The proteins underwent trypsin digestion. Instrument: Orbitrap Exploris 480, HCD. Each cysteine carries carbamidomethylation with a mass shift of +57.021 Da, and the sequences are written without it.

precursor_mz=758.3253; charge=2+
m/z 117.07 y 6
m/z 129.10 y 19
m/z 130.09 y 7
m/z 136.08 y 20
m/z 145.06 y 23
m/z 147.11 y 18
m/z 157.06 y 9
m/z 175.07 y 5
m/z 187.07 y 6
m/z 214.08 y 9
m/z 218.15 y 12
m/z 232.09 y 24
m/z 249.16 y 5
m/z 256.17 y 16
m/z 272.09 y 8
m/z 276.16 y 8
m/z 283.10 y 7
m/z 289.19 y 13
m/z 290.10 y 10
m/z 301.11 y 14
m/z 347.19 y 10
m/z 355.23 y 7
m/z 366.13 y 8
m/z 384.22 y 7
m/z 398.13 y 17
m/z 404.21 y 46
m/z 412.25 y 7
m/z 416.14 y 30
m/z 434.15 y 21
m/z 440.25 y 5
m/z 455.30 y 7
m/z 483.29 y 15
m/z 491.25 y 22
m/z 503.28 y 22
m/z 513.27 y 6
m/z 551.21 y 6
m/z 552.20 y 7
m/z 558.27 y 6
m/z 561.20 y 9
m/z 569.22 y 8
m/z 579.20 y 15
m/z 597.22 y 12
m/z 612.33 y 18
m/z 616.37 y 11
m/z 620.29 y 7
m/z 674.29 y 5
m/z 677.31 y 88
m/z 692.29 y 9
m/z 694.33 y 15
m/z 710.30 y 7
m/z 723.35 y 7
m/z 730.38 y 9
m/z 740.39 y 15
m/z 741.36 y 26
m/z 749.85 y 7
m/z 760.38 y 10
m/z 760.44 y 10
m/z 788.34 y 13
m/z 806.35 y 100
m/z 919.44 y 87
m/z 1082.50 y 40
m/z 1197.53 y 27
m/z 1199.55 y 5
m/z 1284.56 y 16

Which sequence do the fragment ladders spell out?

Converting the precursor at m/z 758.3253 (2+) to neutral mass gives 1514.636 Da.

y series, C-terminal end first, starting from the mass of water plus a proton (19.018):
y1 147.11: +128.09 = K
y2 218.15: +71.04 = A
y3 289.19: +71.04 = A
y4 404.21: +115.02 = D
y5 491.25: +87.04 = S
y6 620.29: +129.04 = E
y7 677.31: +57.02 = G
y8 806.35: +129.04 = E
y9 919.44: +113.09 = L/I
y10 1082.50: +163.06 = Y
y11 1197.53: +115.03 = D
y12 1284.56: +87.03 = S
Spacing between the final y ion and MH+: 231.08 = a mass that would fit A + C(+57.02)

b ions: N-terminus first, starting mass one proton (1.007):
b2 145.06: +144.05 = a mass that would fit G + S
b3 232.09: +87.03 = S
b5 434.15: +202.06 = a mass that would fit A + M, or D + S
b6 597.22: +163.07 = Y
b7 710.30: +113.08 = L/I

Reading, N- to C-terminus: {144.05}SSDYLEGESDAAK (unresolved stretches are given as masses). I and L are not distinguished.

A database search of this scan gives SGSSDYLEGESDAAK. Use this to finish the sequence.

The gap of 144.05 is SG, calculated 144.053.
Total: 1514.637 Da calculated, 1514.636 Da from the precursor.

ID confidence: confident
Peaks accounted for:
806.35: y_8
677.31: y_7
919.44: y_9
404.21: y_4
1082.50: y_10
416.14: b_5-H2O
1197.53: y_11
232.09: b_3
145.06: b_2
491.25: y_5
434.15: b_5
136.08: immonium Y
129.10: y_1-H2O
147.11: y_1
1284.56: y_12
579.20: b_6-H2O
301.11: b_4-H2O
788.34: y_8-H2O
289.19: y_3
597.22: b_6
218.15: y_2
290.10: int SSD
214.08: b_3-H2O
157.06: int SS-H2O
692.29: b_7-H2O
272.09: int SSD-H2O
569.22: a_6
366.13: int SDY
620.29: y_6
710.30: b_7
130.09: y_1-NH3
187.07: int EG
117.07: a_2
175.07: int SS